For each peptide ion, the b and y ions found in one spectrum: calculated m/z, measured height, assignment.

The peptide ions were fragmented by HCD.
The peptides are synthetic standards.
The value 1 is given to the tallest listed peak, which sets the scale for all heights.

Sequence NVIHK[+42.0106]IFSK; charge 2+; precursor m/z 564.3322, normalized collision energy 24
981.552(0.060) b8
914.546(0.680) y7
894.520(0.140) b7
801.462(0.790) y6
747.451(0.150) b6
664.403(0.270) y5
634.367(0.100) b5
507.311(0.150) y8 2+
494.297(0.090) y4
491.279(0.020) b8 2+
464.262(0.120) b4
457.777(1.000) y7 2+
401.235(0.220) y6 2+
381.213(0.150) y3
374.229(0.010) b6 2+
327.203(0.210) b3
234.145(0.160) y2
214.119(0.680) b2
147.113(0.090) y1

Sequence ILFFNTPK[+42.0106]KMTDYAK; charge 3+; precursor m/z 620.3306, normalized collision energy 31
1338.672(0.090) y11
1224.629(0.080) y10
1123.582(0.390) y9
1026.529(0.030) y8
873.450(0.320) y14 2+
856.423(0.070) y7
816.908(1.000) y13 2+
743.374(0.320) y12 2+
728.328(0.070) y6
669.840(0.150) y11 2+
612.818(0.110) y10 2+
562.294(0.230) y9 2+
381.213(0.160) y3
227.175(0.300) b2
218.150(0.100) y2
147.113(0.110) y1

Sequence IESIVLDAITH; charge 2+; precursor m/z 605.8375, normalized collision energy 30
1097.584(0.140) y10
968.541(0.840) y9
881.509(0.160) y8
768.425(0.760) y7
669.357(0.640) y6
556.273(0.350) y5
542.318(0.060) b5
443.250(0.080) b4
441.246(0.180) y4
384.716(0.040) y7 2+
370.208(0.140) y3
330.166(0.520) b3
257.124(0.530) y2
243.134(1.000) b2
156.077(0.260) y1

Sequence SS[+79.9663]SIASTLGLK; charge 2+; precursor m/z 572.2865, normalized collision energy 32
889.535(0.080) y9
802.503(0.250) y8
689.419(1.000) y7
618.382(0.420) y6
531.350(0.090) y5
430.302(0.050) y4
401.755(0.010) y8 2+
317.218(0.090) y3
260.197(0.040) y2
255.038(0.030) b2
147.113(0.080) y1

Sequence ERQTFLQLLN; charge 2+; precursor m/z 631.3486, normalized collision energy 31
1129.636(0.210) b9
1016.552(0.810) b8
903.468(1.000) b7
775.410(0.330) b6
662.326(0.240) b5
565.322(0.030) b9 2+
515.257(0.070) b4
508.780(0.230) b8 2+
487.287(0.050) y4
452.238(0.400) b7 2+
414.210(0.020) b3
388.208(0.210) b6 2+
359.229(0.080) y3
331.666(0.040) b5 2+
286.151(0.050) b2
246.145(0.410) y2
133.061(0.520) y1

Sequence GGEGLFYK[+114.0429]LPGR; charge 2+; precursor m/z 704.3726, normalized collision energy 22
1164.652(0.140) y9
1107.631(0.070) y8
1079.552(0.790) b9
994.547(1.000) y7
966.468(0.380) b8
847.478(0.710) y6
724.330(0.180) b7
684.415(0.410) y5
675.862(0.200) y11 2+
647.351(0.320) y10 2+
582.830(0.190) y9 2+
561.267(0.250) b6
497.777(0.070) y7 2+
442.277(0.500) y4
414.198(0.240) b5
329.193(0.950) y3
301.114(0.080) b4
175.119(0.170) y1

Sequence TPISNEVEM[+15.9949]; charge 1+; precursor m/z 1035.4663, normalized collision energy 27
934.419(0.100) y8
870.420(0.480) b8
837.366(0.030) y7
741.378(0.730) b7
724.282(0.120) y6
642.309(1.000) b6
637.250(0.100) y5
523.207(0.040) y4
513.267(0.210) b5
399.224(0.140) b4
394.164(0.130) y3
312.192(0.160) b3
295.096(0.270) y2
199.108(0.070) b2
166.053(0.070) y1

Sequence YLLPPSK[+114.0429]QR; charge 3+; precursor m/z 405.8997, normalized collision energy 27
826.453(0.070) y6
729.400(0.440) y5
632.347(0.150) y4
545.315(0.070) y3
487.292(0.030) b4
470.272(0.060) y7 2+
413.730(1.000) y6 2+
390.239(0.050) b3
365.204(0.200) y5 2+
303.178(0.070) y2
277.155(0.300) b2
175.119(0.070) y1

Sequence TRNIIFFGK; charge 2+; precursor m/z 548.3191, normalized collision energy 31
949.525(0.420) b8
892.504(0.640) b7
838.482(0.080) y7
745.436(1.000) b6
611.355(0.090) y5
598.367(0.680) b5
498.271(0.370) y4
497.795(0.030) y8 2+
485.283(0.220) b4
373.221(0.030) b6 2+
372.199(0.050) b3
351.203(0.540) y3
299.687(0.050) b5 2+
258.156(0.040) b2
204.134(0.890) y2
147.113(0.350) y1

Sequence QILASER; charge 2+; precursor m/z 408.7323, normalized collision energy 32
688.399(0.060) y6
575.315(1.000) y5
462.231(0.670) y4
391.194(0.340) y3
304.162(0.040) y2
288.161(0.020) y5 2+
242.150(0.040) b2
175.119(0.210) y1

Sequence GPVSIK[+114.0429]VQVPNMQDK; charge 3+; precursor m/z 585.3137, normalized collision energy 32
1058.530(0.080) y9
1022.599(0.030) b9
959.461(0.080) y8
923.531(0.110) b8
831.403(0.180) y7
795.472(0.060) b7
732.334(1.000) y6
696.404(0.070) b6
650.838(0.050) y10 2+
635.282(0.120) y5
521.239(0.100) y4
454.266(0.030) b5
390.198(0.060) y3
366.671(0.210) y6 2+
341.182(0.040) b4
262.140(0.030) y2
254.150(0.070) b3
155.081(0.240) b2
147.113(0.100) y1

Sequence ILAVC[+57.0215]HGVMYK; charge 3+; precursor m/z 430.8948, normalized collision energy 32
1064.502(0.060) y9
993.464(0.160) y8
894.396(0.930) y7
734.365(0.970) y6
597.307(0.900) y5
589.296(0.430) y10 2+
540.285(0.150) y4
532.754(0.840) y9 2+
497.236(0.510) y8 2+
447.702(1.000) y7 2+
441.217(0.400) y3
367.686(0.330) y6 2+
310.176(0.800) y2
298.213(0.050) b3
227.175(0.470) b2
147.113(0.830) y1

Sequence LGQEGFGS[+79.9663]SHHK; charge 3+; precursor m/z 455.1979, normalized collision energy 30
936.372(0.500) y8
879.351(0.130) y7
732.282(0.880) y6
625.751(0.930) y11 2+
533.211(0.170) y9 2+
485.235(0.140) b5
468.690(0.460) y8 2+
440.179(0.120) y7 2+
421.231(0.490) y3
366.645(0.130) y6 2+
299.171(0.260) b3
284.172(0.750) y2
171.113(1.000) b2
147.113(0.700) y1